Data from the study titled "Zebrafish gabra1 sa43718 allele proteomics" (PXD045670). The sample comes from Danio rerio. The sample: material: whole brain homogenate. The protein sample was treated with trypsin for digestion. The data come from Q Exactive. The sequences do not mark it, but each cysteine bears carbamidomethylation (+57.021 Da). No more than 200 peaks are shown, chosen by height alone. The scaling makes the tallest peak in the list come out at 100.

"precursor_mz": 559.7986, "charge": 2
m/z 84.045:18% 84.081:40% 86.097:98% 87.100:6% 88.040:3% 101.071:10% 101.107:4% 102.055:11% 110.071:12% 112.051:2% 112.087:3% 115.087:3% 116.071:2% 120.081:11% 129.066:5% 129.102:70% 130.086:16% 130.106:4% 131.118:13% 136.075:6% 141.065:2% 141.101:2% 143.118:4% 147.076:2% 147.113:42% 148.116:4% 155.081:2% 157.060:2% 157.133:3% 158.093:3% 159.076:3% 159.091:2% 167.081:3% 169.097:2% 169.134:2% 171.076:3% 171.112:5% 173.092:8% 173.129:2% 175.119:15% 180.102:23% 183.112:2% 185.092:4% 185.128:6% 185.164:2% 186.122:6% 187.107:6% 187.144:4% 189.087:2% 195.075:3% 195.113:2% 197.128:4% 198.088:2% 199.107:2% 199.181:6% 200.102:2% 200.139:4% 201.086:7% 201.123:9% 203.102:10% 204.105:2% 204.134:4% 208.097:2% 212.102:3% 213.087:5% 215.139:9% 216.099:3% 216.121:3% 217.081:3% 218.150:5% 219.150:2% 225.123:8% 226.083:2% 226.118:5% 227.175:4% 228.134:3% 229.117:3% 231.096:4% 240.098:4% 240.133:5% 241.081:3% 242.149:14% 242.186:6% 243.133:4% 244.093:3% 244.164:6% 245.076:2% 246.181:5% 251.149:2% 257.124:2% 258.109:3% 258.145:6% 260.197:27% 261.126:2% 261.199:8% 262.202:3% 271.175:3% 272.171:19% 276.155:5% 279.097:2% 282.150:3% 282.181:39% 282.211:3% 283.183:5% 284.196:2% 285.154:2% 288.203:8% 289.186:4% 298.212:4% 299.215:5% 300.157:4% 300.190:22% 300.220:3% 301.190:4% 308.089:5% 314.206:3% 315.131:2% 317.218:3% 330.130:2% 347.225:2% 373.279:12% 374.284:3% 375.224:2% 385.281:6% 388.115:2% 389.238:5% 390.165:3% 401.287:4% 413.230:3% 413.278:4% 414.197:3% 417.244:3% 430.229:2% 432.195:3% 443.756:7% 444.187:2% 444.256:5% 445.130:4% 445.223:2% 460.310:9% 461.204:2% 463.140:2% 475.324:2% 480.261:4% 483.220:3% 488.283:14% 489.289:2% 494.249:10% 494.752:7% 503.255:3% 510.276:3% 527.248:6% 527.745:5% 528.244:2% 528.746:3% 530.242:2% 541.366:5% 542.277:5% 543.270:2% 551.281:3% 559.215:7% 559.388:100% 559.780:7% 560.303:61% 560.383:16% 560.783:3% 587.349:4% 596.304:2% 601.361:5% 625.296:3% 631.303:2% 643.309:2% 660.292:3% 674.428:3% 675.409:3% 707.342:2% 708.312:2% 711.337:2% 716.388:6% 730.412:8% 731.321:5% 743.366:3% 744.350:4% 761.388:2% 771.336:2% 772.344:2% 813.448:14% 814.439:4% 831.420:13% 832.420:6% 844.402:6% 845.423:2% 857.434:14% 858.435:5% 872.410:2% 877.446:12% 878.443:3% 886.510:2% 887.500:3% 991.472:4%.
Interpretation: LQM[+15.9949]EIAQAAK
Reliability: 99%
Not ruled out: none in contention
Modified residues: oxidation on M3
Formula: C47H83N13O16S
Matched intensity: 33%
Protein: U4/U6 small nuclear ribonucleoprotein Prp3 (prpf3, A4QP06)
Position in protein: 369-378
Neutral mass: 1117.583 Da
Order not shown by the fragments: none
Peaks accounted for:
- 86.097: immonium L/I
- 129.102: y1-H2O
- 147.113: y1
- 84.081: immonium K-NH3
- 84.045: immonium E-H2O
- 130.086: y1-NH3
- 488.283: y5
- 242.149: b2
- 813.448: y8-CH4SO
- 877.446: y8
- 102.055: immonium E
- 494.249: y9-H2O 2+
- 101.071: immonium Q
- 201.123: y2-NH3
- 225.123: b2-NH3
- 730.412: y7
- 494.752: y9-H2O 2+ M+1
- 87.100: immonium L/I M+1
- 601.361: y6
- 218.150: y2
- 101.107: immonium K
- 301.190: y6 2+
- 289.186: y3
- 148.116: y1 M+1
- 130.106: y1-H2O M+1
- 200.139: y2-H2O
- 551.281: precursor-NH3 2+
- 417.244: y4
- 878.443: y8 M+1
- 271.175: y3-H2O
- 503.255: y9 2+
- 489.289: y5 M+1
- 461.204: int. M[+15.9949]EIA
- 631.303: b5